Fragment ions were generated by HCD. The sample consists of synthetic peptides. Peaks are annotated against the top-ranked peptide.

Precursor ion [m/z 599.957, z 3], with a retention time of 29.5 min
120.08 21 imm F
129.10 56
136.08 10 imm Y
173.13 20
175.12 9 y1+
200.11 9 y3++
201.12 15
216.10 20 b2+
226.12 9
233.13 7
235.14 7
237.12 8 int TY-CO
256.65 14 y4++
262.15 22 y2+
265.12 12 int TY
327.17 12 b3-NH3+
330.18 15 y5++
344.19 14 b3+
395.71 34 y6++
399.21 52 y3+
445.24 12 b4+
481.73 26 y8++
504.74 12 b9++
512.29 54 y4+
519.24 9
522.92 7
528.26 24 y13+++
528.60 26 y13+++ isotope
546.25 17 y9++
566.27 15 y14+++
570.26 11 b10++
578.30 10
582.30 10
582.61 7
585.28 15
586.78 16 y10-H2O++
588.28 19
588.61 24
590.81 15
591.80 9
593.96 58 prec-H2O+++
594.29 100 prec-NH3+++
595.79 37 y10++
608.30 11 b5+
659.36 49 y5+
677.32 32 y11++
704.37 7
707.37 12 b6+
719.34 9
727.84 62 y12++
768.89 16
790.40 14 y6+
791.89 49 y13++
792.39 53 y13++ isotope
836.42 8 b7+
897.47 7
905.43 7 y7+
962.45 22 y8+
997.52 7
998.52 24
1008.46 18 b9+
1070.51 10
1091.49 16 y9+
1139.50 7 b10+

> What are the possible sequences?
1) TNKTYVEGDMFLHSR | 99%